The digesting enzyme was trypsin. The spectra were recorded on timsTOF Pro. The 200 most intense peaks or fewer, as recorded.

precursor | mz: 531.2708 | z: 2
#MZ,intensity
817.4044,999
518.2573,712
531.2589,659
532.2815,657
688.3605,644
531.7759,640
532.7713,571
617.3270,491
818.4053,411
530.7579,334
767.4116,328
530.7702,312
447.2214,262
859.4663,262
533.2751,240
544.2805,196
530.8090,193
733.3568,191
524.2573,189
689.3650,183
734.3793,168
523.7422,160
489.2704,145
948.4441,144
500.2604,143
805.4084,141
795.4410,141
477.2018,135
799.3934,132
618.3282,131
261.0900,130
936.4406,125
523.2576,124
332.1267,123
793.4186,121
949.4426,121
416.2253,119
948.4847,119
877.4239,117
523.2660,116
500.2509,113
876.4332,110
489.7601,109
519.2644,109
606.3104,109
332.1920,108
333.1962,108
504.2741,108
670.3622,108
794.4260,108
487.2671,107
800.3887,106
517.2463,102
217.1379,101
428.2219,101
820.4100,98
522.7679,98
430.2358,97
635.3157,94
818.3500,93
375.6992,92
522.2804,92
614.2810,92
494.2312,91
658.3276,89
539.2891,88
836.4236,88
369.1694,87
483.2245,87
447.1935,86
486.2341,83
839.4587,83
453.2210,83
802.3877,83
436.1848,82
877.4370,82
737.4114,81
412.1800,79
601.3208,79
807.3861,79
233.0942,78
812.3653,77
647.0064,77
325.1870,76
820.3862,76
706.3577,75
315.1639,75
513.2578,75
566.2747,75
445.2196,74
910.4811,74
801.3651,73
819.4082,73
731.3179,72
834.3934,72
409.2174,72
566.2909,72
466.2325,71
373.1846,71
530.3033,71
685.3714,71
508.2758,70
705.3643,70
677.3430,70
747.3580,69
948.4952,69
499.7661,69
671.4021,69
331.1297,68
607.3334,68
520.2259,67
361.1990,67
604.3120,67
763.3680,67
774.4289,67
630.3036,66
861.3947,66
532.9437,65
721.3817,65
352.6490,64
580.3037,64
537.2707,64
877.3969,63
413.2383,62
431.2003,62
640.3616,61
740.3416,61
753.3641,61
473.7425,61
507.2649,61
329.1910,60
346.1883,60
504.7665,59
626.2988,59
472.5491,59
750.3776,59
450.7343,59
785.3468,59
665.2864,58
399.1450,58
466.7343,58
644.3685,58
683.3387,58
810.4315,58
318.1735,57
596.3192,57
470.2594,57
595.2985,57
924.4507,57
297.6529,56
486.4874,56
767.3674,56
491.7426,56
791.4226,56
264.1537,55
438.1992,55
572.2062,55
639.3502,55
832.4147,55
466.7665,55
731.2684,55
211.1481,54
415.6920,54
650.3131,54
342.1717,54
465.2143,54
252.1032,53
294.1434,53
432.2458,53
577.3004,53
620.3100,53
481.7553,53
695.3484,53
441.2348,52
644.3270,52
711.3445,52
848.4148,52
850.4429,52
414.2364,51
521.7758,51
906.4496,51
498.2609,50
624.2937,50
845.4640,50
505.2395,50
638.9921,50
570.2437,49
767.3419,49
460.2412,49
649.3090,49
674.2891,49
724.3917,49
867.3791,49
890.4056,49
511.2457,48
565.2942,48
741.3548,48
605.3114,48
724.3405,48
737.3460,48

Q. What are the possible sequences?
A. LMEAVADQGK
Posterior probability: 99%

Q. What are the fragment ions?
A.
332.1920  y3+ +QGK
447.2214  y4+ +D
518.2573  y5+ +A
617.3270  y6+ +V
688.3605  y7+ +A
817.4044  y8+ +E
948.4441  y9+ +M
544.2805  b5+
315.1639  y3-NH3+
500.2509  y5-H2O+
670.3622  y7-H2O+
799.3934  y8-H2O+
217.1379  a2+
332.1267  int MEA
519.2644  y5+ iso1
618.3282  y6+ iso1
689.3650  y7+ iso1
818.4053  y8+ iso1
819.4082  y8+ iso2
949.4426  y9+ iso1